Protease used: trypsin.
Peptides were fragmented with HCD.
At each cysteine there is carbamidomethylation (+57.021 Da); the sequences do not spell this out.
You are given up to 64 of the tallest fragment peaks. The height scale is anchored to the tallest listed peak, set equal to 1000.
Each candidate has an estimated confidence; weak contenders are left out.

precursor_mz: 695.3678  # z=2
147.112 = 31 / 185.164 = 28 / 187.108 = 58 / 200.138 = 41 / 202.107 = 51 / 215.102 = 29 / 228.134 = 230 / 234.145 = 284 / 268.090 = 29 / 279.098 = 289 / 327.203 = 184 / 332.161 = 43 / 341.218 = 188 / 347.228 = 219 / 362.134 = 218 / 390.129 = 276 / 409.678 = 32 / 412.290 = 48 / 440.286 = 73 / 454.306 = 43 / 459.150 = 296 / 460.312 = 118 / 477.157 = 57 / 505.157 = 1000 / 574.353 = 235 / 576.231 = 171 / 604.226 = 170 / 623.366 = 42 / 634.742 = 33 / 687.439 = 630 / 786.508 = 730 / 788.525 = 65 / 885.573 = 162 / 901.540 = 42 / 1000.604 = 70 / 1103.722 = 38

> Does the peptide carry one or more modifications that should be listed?
Yes, the peptide has cyclisation to pyroglutamate on the N-terminus.

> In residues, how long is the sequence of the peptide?
12 residues.

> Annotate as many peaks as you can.
- 147.112: y1 +K
- 234.145: y2 +S
- 347.228: y3 +L
- 460.312: y4 +I
- 574.353: y5 +N
- 687.439: y6 +L
- 786.508: y7 +V
- 885.573: y8 +V
- 1000.604: y9 +D
- 390.129: b3 +(-17.03)-QDY
- 505.157: b4 +D
- 604.226: b5 +V
- 362.134: a3
- 477.157: a4
- 576.231: a5
- 187.108: internal DV-CO
- 200.138: internal LN-CO
- 215.102: internal DV
- 228.134: internal LN
- 279.098: internal DY
- 327.203: internal VLN
- 341.218: internal LNI
- 440.286: internal VLNI

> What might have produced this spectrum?
#1 (-17.03)-QDYDVVLNILSK: 99%

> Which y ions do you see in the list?
y1, y2, y3, y4, y5, y6, y7, y8 and y9.

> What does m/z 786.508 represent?
The m/z 786.508 peak is y7, meaning the last 7 residues (VLNILSK), charge 1+.